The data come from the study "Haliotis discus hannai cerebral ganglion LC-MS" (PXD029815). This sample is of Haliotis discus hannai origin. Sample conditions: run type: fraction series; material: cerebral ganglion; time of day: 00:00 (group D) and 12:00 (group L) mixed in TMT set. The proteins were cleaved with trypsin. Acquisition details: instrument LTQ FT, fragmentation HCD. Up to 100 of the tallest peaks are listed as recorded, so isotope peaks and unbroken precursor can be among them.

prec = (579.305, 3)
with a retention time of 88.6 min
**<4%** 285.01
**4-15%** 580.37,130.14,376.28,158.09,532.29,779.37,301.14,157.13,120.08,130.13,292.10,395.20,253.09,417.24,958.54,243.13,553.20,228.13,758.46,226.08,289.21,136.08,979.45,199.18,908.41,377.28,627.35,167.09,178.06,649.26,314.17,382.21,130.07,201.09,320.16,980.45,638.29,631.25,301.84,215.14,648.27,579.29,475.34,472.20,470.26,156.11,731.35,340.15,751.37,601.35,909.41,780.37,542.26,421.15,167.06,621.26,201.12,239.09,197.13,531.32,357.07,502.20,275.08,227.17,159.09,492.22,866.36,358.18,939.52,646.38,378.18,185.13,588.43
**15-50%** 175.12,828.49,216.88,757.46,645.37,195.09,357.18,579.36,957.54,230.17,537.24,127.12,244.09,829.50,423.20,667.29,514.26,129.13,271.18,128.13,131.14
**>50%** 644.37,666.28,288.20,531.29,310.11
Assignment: GHDINELEAIINELR (0.99)
Mods: none | Matched intensity: 78% | Bonds covered: 13 of 14 | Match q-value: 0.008 | Protein match: Hemocyanin type 1 (A0A7R6RYX0)
Fragment matches: 175.12 [y1] | 288.20 [y2] | 417.24 [y3] | 531.29 [y4] | 644.37 [y5] | 757.46 [y6] | 828.49 [y7] | 957.54 [y8] | 195.09 [b2] | 310.11 [b3] | 423.20 [b4] | 537.24 [b5] | 666.28 [b6] | 779.37 [b7] | 908.41 [b8] | 979.45 [b9] | 158.09 [y1-NH3] | 271.18 [y2-NH3] | 514.26 [y4-NH3] | 627.35 [y5-NH3] | 939.52 [y8-H2O] | 292.10 [b3-H2O] | 648.27 [b6-H2O] | 649.26 [b6-NH3] | 167.09 [a2] | 395.20 [a4] | 638.29 [a6] | 751.37 [a7] | 157.13 [internal AI-CO] | 185.13 [internal AI] | 199.18 [internal II-CO] | 201.09 [internal EA] | 215.14 [internal EL-CO] | 226.08 [internal NE-H2O] | 227.17 [internal II] | 228.13 [internal IN] | 243.13 [internal EL] | 244.09 [internal NE] | 253.09 [internal HD] | 314.17 [internal LEA] | 357.18 [internal INE] | 470.26 [internal INEL] | 472.20 [internal DINE] | 127.12 [reporter ion] | 128.13 [reporter ion] | 129.13 [reporter ion] | 130.13 [reporter ion] | 130.14 [reporter ion] | 131.14 [reporter ion] | 289.21 [y2 13C] | 358.18 [internal INE 13C] | 532.29 [y4 13C] | 645.37 [y5 13C] | 646.38 [y5 13C2] | 667.29 [b6 13C] | 758.46 [y6 13C] | 780.37 [b7 13C] | 829.50 [y7 13C] | 909.41 [b8 13C] | 958.54 [y8 13C] | 980.45 [b9 13C]